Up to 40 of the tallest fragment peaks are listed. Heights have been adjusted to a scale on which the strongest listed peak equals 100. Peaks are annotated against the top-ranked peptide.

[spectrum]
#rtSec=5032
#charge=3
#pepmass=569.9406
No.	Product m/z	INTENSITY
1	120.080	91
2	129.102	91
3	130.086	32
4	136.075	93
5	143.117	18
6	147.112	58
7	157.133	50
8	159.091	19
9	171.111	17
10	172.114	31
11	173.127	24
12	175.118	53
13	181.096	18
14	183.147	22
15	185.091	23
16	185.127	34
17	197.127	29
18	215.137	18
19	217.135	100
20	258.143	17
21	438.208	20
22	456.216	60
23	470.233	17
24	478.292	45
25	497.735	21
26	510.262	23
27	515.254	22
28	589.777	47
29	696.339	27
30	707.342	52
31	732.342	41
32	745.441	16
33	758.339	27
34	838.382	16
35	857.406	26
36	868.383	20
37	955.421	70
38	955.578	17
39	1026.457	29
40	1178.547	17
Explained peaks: y1 at 175.118 | y4 at 515.254 | y6 at 758.339 | y7 at 857.406 | y8^2 at 497.735 | y10 at 1178.547 | y10^2 at 589.777 | y13^2 at 732.342 | b7-H2O at 696.339 | a2 at 217.135
ID: MLGLDPSHVQDNPER
Assignment confidence: firm
Formula: C71H114N22O25S; Calculated monoisotopic mass: 1706.8046 Da; Error: -2.7 ppm; Matched intensity: 26%; Cleavages seen: 7 of 14; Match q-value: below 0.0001

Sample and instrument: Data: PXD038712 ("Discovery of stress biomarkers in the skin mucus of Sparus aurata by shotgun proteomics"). Taxon: Sparus aurata. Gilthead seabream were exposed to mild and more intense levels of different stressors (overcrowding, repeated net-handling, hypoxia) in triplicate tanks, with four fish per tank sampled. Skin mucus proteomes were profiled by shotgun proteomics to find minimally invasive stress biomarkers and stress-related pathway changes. Recorded for this sample: material: skin mucus; treatment: repeated net-handling. Proteolytic enzyme: trypsin. The mass spectrometer was Q Exactive.